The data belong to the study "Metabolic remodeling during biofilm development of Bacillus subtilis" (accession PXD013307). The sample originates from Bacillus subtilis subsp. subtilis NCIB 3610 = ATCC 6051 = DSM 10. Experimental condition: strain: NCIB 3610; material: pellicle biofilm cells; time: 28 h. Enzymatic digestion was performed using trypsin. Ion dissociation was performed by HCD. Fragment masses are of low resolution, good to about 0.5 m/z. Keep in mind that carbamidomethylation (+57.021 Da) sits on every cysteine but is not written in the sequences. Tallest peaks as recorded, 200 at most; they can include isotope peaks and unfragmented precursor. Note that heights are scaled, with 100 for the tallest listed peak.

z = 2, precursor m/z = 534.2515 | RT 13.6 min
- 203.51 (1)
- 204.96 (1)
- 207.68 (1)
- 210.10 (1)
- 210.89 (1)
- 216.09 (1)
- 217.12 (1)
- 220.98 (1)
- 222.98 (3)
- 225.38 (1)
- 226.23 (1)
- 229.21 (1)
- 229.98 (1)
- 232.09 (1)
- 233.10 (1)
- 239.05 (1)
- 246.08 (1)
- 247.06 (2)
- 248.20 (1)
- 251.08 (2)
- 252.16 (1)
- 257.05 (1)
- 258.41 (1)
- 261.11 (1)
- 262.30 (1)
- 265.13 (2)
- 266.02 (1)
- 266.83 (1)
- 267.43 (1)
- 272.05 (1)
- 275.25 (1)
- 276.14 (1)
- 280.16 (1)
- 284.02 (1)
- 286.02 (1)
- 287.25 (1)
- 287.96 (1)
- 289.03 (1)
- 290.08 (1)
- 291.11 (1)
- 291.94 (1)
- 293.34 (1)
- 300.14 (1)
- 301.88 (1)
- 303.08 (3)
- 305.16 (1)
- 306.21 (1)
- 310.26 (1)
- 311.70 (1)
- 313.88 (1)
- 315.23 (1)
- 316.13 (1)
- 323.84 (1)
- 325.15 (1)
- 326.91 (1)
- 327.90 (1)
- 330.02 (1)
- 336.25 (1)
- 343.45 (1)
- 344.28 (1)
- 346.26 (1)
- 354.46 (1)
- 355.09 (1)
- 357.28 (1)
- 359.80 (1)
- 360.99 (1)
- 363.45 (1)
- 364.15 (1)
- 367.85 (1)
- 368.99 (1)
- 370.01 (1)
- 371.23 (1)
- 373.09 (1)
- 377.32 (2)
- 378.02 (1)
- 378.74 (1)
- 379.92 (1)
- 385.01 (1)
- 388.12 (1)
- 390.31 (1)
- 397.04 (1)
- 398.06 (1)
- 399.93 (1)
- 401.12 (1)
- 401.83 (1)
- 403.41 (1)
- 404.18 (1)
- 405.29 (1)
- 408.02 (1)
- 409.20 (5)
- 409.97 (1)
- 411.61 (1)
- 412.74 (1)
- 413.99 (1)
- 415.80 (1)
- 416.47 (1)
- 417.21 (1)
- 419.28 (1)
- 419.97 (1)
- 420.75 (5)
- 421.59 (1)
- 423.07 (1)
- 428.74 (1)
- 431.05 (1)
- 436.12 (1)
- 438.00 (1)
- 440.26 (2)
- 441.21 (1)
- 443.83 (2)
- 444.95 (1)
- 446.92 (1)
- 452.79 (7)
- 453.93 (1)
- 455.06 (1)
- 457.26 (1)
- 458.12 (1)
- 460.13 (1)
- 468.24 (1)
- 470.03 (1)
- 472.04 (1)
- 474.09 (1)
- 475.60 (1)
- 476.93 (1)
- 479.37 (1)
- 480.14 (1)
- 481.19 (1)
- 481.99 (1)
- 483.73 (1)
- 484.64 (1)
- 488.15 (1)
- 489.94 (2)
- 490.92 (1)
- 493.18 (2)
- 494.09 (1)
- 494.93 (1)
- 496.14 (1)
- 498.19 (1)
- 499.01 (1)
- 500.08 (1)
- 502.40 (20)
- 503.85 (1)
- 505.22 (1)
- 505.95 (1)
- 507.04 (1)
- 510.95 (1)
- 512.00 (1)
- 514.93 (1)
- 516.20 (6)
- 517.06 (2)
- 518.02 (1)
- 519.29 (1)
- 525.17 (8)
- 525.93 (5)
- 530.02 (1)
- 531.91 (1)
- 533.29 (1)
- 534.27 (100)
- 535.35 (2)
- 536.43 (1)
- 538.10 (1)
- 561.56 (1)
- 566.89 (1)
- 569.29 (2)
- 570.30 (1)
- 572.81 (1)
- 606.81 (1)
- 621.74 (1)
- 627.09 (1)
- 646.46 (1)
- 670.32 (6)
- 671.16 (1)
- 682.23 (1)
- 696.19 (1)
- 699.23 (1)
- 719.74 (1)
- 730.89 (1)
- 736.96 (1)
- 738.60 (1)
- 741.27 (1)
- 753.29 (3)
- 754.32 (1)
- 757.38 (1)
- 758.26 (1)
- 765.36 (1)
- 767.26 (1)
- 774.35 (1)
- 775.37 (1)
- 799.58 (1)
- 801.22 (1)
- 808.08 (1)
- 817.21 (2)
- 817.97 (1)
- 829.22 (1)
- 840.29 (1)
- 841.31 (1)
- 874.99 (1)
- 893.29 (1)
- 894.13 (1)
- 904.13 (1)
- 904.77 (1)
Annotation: 303.08 (y2) | 440.26 (y3) | 569.29 (y4) | 670.32 (y5) | 409.20 (y6 2+) | 452.79 (y7 2+) | 251.08 (b2) | 398.06 (b3) | 893.29 (b7) | 443.83 (y7-H2O 2+) | 222.98 (a2) | 525.17 (precursor-H2O 2+) | 441.21 (y3 iso1) | 570.30 (y4 iso1) | 671.16 (y5 iso1) | 894.13 (b7 iso1)
Assignment: YSM(ox)TEHKR
Assignment confidence: 99%
PTMs: oxidation on M3
Formula: C44H70N14O15S
Precursor error: +1.7 ppm
Bonds covered: 7 of 7
Protein match: NH(3)-dependent NAD(+) synthetase (nadE, P08164)
Position in protein: 253-260